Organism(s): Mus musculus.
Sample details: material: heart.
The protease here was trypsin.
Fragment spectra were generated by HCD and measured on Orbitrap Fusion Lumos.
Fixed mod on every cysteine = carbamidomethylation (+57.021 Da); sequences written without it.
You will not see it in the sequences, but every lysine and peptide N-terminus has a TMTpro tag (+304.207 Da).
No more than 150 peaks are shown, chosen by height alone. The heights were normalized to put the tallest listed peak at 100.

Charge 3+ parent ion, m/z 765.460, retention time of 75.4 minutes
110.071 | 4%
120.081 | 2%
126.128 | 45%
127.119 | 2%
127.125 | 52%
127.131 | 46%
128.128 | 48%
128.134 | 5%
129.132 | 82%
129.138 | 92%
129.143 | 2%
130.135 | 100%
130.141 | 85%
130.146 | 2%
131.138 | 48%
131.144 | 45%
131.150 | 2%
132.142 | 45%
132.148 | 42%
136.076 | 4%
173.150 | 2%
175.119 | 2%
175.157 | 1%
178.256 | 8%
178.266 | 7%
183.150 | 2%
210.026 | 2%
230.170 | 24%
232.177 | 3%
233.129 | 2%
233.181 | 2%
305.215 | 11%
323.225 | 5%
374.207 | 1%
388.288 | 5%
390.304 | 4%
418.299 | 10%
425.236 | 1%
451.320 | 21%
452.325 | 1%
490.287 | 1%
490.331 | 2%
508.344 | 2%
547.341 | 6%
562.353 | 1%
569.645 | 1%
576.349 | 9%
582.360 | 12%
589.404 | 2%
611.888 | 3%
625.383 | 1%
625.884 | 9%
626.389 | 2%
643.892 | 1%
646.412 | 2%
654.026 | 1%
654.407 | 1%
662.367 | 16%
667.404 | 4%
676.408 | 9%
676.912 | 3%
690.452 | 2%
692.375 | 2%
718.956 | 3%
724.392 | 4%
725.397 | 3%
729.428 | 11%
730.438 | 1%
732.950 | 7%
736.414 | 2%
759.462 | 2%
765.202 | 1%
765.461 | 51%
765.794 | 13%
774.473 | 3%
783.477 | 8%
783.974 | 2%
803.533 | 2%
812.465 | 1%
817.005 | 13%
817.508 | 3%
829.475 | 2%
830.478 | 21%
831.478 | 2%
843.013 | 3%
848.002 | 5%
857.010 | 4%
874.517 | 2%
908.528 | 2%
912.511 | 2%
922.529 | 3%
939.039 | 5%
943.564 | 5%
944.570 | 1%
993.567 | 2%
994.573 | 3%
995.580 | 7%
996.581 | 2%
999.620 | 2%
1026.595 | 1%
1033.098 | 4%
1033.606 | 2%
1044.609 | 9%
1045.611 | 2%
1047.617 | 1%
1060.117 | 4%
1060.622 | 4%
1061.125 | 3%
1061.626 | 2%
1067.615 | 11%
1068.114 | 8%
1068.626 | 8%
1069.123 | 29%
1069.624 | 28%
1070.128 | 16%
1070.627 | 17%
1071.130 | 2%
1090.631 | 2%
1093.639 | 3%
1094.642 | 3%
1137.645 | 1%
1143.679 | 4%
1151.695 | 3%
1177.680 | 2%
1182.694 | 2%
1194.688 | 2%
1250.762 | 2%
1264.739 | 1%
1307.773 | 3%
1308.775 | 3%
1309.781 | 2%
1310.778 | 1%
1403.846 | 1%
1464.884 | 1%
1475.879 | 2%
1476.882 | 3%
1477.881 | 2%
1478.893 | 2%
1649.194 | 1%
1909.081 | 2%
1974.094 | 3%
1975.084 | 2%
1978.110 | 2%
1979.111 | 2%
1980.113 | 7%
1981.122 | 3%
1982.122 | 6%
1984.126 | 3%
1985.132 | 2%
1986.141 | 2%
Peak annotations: 120.081 immonium F | 126.128 reporter | 127.119 reporter | 127.125 reporter | 127.131 reporter | 128.128 reporter | 128.134 reporter | 129.132 reporter | 129.138 reporter | 129.143 reporter | 130.135 reporter | 130.141 reporter | 130.146 reporter | 131.138 reporter | 131.144 reporter | 131.150 reporter | 132.142 reporter | 132.148 reporter | 305.215 tag ion | 390.304 a1+ | 418.299 b1+ | 451.320 y1+ | 452.325 y1+ M+1 | 490.331 GK internal | 547.341 b2+ | 576.349 b5++ | 582.360 y2+ | 625.884 b6++ | 626.389 b6++ M+1 | 662.367 b3+ | 667.404 b7-H2O++ | 676.408 b7++ | 676.912 b7++ M+1 | 690.452 GKVT internal | 729.428 y3+ | 730.438 y3+ M+1 | 732.950 b8++ | 759.462 parent-H2O+++ | 765.461 parent+++ | 765.794 parent+++ M+1 | 774.473 b9-H2O++ | 783.477 b9++ | 783.974 b9++ M+1 | 812.465 y4-H2O+ | 817.005 y9++ | 817.508 y9++ M+1 | 830.478 y4+ | 831.478 y4+ M+1 | 848.002 b10-H2O++ | 857.010 b10++ | 874.517 y10++ | 922.529 b11++ | 939.039 y11++ | 943.564 y5+ | 944.570 y5+ M+1 | 1026.595 y6-H2O+ | 1044.609 y6+ | 1045.611 y6+ M+1 | 1143.679 y7+ | 1151.695 b5+ | 1250.762 b6+ | 1464.884 b8+
Leading candidate: LEDGKVTITFMK 99%
Modified residues: only the fixed ones; Calculated monoisotopic mass: 2293.3537 Da; Share of listed intensity explained: 75%; Organism: Mus musculus; Measured neutral mass: 2293.358 Da